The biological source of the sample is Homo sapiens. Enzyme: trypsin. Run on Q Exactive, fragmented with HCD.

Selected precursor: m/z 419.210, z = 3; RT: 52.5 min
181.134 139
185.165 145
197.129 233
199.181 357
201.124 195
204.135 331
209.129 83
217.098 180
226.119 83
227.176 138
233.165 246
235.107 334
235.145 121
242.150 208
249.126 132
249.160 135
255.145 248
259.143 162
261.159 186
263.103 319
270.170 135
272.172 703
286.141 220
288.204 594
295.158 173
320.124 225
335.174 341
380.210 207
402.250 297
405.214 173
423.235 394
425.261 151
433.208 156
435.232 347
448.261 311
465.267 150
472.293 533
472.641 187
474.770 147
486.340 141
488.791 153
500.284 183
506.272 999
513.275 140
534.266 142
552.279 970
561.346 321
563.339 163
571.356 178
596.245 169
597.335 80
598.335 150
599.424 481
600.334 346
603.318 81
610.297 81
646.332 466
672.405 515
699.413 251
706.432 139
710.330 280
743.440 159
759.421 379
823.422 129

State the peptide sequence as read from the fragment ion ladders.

The precursor m/z of 419.210 at charge 3+ translates to a neutral mass of 1254.608 Da.

In the y series, reading runs from the C-terminus and begins at water plus a proton (19.018):
y2 272.172: +253.154 = tentatively P + R, order unknown
y3 435.232: +163.060 = Y
y4 506.272: +71.040 = A
y6 710.330: +204.058 = tentatively G + M(+15.99), order unknown
y7 823.422: +113.092 = L/I
Delta mass, final y ion to intact peptide (MH+): 432.19 = a stretch that the mass alone does not identify

b series, N-terminal residue first, counted from a proton (1.007):
b2 263.103: +262.096 = tentatively D + F, or M + M, order unknown
b3 320.124: +57.021 = G
b4 433.208: +113.084 = L/I
b6 603.318: +170.110 = tentatively A + V, or G + L/I, order unknown

Between the cleavages of b 603.318 and y 710.330, by the precursor mass: 57.03 = G
Between the cleavages of b 603.318 and y 506.272, by the precursor mass: 147.03 = M(+15.99)

These singly charged ions give only part of the sequence: [262.096]GLLGM[+15.9949]AY[253.154]. Leu and Ile weigh the same, so both are written L.

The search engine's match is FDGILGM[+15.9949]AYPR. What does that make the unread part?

262.096 Da is FD, whose residues add up to 262.095.
253.154 Da is PR, whose residues add up to 253.154.
The whole peptide comes to 1254.607 Da, against 1254.608 measured.

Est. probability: 99%
Ion assignments: a2 at 235.11, y2-NH3 at 255.15, b2 at 263.10, y2 at 272.17, DGI internal at 286.14, b3 at 320.12, a4 at 405.21, b4 at 433.21, y3 at 435.23, y4 at 506.27, b6 at 603.32, y6-CH4SO at 646.33, y6 at 710.33, y7-CH4SO at 759.42, y7 at 823.42